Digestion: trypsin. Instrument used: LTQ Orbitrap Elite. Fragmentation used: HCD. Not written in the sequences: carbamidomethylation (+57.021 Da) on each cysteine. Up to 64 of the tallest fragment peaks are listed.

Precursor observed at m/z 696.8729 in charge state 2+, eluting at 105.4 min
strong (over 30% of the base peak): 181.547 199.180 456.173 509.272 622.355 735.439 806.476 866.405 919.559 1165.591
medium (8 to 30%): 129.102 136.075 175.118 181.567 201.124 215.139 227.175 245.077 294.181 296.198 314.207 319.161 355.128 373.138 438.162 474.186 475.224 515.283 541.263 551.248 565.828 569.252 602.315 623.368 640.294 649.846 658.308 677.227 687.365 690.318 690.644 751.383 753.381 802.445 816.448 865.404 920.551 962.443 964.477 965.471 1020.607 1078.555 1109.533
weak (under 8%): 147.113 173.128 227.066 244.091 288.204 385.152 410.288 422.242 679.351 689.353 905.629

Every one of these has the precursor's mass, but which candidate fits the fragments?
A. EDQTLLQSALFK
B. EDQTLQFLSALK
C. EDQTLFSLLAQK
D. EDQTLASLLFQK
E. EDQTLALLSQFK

E: EDQTLALLSQFK.

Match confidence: 0.99
Peak identities: 147.113 is y1 | 294.181 is y2 | 422.242 is y3 | 509.272 is y4 | 622.355 is y5 | 735.439 is y6 | 806.476 is y7 | 919.559 is y8 | 1020.607 is y9 | 245.077 is b2 | 373.138 is b3 | 474.186 is b4 | 658.308 is b6 | 129.102 is y1-H2O | 565.828 is y10-H2O 2+ | 227.066 is b2-H2O | 355.128 is b3-H2O | 456.173 is b4-H2O | 569.252 is b5-H2O | 640.294 is b6-H2O | 753.381 is b7-H2O | 173.128 is LS-CO internal | 199.180 is LL-CO internal | 201.124 is LS internal | 215.139 is TL internal | 227.175 is LL internal | 244.091 is DQ internal | 296.198 is LLS-H2O internal | 314.207 is LLS internal